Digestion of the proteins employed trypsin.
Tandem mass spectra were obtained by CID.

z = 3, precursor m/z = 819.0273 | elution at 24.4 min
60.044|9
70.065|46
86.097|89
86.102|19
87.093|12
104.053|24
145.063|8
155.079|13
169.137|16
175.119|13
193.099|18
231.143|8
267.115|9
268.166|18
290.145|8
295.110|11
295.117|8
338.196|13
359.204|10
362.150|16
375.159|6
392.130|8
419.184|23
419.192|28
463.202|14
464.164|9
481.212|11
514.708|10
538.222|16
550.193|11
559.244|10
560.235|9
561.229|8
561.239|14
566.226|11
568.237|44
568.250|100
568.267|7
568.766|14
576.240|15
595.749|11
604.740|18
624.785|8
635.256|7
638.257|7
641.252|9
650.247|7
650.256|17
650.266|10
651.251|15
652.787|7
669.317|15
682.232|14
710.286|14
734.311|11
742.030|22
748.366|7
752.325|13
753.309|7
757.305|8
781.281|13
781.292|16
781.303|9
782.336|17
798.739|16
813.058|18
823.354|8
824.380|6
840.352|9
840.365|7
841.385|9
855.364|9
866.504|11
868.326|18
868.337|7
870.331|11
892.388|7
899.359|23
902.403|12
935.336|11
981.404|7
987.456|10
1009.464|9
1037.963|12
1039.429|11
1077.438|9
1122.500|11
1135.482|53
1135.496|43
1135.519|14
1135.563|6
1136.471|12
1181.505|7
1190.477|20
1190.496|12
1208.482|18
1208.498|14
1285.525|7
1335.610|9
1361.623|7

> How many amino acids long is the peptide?
Its length is 22 residues.

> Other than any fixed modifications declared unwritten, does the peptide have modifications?
Yep: carbamidomethylation on C18.

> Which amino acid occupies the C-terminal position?
R, arginine.

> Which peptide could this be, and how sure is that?
- MYSVNGYTFGSLPGLSMC[+57.0215]AEDR	near certain

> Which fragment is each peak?
60.04 is imm(S), 70.07 is imm(P), 86.10 is imm(L/I), 104.05 is imm(M), 175.12 is y1, 267.12 is a2, 268.17 is int LPG, 290.15 is y2, 295.11 is b2, 419.19 is y3, 463.20 is b4-H2O, 481.21 is b4, 559.24 is y10-H2O^2+, 568.25 is y10^2+, 624.79 is y11^2+, 635.26 is b6-NH3, 650.26 is y5, 781.29 is y6, 868.33 is y7, 899.36 is b8-NH3, 902.40 is y16^2+, 981.40 is y8, 1135.48 is y10, 1190.48 is b11-NH3, 1335.61 is y12